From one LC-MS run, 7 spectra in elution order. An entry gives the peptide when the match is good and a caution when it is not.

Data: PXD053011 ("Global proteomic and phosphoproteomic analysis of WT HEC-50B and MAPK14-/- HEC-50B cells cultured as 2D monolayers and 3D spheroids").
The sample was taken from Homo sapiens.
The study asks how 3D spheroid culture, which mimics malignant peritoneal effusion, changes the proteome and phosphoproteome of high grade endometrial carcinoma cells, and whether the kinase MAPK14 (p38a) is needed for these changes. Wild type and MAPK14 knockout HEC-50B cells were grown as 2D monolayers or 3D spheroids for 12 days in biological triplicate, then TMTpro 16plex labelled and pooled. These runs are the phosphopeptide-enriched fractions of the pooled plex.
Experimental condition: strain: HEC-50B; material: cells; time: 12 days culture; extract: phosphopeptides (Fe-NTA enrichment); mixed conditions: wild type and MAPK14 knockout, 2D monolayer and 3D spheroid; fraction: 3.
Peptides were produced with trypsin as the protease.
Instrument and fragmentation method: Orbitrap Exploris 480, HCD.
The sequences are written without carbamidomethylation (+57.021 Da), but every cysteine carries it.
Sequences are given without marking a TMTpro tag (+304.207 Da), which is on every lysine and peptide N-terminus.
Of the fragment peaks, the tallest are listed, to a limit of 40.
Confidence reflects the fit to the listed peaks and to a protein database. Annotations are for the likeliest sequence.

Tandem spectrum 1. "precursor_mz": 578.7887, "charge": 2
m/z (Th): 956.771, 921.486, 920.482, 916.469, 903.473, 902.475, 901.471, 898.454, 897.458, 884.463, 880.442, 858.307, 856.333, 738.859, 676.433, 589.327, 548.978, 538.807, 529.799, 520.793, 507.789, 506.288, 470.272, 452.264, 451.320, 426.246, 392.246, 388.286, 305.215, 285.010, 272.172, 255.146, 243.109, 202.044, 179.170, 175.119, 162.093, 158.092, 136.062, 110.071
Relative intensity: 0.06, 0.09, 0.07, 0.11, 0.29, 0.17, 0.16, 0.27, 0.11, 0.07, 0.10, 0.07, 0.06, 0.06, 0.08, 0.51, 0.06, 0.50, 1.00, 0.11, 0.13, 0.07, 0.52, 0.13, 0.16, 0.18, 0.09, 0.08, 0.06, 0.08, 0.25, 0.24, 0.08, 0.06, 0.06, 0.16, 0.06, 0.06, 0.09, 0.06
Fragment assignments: 175.12 y1 +R; 272.17 y2 +P; 470.27 y4 +PT; 392.25 b1 +S; 506.29 b2 +N; 158.09 y1-NH3; 255.15 y2-NH3; 452.26 y4-H2O; 589.33 b3-H3PO4; 529.80 precursor-H3PO4++; 305.22 intact tag
Call: SNT[Phospho]PTPR, 0.85
Calculated mass: 1155.5610 Da
Share of listed intensity explained: 47%

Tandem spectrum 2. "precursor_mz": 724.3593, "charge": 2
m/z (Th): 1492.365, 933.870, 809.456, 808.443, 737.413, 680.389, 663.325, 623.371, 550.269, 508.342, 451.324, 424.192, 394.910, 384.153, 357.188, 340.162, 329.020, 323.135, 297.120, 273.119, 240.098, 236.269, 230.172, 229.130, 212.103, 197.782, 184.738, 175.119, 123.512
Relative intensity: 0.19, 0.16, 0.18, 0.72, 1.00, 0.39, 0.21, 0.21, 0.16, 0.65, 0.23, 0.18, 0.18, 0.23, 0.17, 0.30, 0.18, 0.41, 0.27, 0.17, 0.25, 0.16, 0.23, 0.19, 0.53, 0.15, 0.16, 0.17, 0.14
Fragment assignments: -
Call: unassigned

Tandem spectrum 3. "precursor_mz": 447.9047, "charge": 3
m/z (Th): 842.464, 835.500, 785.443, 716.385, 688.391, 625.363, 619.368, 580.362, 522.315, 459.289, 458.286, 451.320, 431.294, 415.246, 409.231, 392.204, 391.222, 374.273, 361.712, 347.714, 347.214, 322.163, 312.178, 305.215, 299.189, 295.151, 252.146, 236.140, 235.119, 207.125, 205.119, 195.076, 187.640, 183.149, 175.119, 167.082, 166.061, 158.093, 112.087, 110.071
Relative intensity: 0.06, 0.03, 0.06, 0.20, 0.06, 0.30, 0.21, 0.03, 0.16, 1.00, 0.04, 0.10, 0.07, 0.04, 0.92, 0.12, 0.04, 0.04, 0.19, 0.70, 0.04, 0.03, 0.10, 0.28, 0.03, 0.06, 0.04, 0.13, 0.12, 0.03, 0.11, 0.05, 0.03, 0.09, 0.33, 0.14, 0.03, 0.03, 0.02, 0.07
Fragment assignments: -
Call: no peptide assigned

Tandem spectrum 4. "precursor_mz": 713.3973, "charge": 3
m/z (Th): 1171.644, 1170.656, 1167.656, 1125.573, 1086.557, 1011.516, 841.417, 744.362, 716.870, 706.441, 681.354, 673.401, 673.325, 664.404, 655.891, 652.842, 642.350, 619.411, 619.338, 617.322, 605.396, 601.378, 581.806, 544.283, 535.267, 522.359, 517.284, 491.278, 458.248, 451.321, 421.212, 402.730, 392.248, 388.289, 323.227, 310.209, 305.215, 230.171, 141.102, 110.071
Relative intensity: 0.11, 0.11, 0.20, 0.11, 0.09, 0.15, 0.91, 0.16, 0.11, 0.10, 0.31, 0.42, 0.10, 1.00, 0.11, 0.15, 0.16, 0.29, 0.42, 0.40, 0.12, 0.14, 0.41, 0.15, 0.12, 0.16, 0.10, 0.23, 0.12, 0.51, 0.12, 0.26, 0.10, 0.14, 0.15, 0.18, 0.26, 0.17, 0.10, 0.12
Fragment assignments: 451.32 y1 +K; 458.25 y5++; 1086.56 y7 +NG; 491.28 b2 +GE; 535.27 y7-NH3++; 305.22 intact tag
Call: GEKENGTSM[Oxidation]EK, 0.30

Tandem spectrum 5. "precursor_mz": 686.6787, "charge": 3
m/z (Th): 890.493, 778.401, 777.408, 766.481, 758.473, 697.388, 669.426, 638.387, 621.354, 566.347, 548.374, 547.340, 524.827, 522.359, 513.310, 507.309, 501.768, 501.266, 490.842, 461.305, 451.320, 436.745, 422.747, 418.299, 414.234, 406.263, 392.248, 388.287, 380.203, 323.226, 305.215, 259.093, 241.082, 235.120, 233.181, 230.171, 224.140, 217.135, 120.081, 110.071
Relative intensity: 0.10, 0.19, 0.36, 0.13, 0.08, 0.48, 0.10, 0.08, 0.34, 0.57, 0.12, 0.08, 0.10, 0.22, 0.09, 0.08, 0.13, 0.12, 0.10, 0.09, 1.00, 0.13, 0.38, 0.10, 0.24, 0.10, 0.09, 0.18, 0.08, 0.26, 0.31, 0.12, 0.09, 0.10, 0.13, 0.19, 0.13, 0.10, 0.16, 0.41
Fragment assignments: -
Call: unidentified

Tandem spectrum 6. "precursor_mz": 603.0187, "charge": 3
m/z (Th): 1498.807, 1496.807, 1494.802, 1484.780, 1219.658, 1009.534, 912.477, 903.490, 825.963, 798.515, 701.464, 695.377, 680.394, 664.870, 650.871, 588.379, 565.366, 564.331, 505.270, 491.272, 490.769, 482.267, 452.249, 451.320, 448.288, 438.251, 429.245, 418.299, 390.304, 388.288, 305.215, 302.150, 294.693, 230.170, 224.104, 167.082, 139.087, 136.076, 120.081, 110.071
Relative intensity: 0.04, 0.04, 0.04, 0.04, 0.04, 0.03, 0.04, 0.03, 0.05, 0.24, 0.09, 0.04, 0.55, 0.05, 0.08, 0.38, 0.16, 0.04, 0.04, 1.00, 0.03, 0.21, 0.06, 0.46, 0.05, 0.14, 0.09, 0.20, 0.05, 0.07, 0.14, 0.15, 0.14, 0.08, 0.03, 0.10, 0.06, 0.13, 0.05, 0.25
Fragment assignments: -
Call: unidentified

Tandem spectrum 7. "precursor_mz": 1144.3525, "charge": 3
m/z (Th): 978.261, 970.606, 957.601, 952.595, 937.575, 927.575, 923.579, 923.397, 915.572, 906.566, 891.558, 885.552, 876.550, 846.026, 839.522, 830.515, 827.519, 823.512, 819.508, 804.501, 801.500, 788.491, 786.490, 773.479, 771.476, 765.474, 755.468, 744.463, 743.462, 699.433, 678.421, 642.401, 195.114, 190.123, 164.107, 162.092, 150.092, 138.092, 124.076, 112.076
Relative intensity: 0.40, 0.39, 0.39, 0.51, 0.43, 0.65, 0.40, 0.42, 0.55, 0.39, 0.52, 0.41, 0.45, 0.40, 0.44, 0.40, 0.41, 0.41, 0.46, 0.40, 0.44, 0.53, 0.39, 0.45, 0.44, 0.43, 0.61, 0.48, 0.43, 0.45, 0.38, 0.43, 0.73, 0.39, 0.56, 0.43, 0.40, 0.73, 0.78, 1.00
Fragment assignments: -
Call: no peptide assigned